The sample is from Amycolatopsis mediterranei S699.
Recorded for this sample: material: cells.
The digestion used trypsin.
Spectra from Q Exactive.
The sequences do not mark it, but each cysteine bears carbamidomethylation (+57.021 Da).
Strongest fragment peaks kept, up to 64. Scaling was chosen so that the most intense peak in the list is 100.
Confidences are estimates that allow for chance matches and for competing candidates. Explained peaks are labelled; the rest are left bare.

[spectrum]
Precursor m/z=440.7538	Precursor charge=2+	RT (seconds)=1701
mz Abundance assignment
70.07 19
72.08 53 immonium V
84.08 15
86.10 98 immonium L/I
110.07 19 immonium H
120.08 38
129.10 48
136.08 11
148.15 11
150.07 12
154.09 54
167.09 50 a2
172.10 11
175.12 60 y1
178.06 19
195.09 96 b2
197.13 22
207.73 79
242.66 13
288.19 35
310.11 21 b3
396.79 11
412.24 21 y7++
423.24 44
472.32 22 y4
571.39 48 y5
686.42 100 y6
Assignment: GHDVLLAR, very high
Monoisotopic mass: 879.4926 Da | Mass error: +0.5 ppm | Cleavages seen: 5 of 7 | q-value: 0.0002 | Protein: Aminomethyltransferase (gcvT, A0A9R0U761) | Observed mass: 879.493 Da | Residues the ladder does not order: L5-A7